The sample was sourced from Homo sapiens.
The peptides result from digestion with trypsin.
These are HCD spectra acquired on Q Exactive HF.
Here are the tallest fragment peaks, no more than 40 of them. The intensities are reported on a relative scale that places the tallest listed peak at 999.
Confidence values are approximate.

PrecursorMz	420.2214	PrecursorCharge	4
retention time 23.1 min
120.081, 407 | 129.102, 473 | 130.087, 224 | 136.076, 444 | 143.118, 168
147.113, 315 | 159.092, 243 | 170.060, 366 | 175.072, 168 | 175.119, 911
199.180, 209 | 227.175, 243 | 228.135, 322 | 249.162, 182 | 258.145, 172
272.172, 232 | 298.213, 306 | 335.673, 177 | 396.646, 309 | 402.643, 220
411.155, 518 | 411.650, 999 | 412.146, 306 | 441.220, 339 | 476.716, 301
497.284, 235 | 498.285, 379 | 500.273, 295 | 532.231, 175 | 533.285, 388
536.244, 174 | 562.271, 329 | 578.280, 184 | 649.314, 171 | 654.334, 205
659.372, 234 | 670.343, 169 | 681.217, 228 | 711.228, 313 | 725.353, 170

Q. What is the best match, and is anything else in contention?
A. LLAVVTESTDAHHER (prob. 0.99)

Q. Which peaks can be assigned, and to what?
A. y1 175.119, a2 199.180, b2 227.175, b3 298.213, y3 441.220, y8++ 476.716, y9-H2O++ 532.231, y4 578.280, y5 649.314

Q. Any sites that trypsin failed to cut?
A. There are none.

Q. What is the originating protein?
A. ER membrane protein complex subunit 1 (EMC1, Q8N766), residues 740 to 754.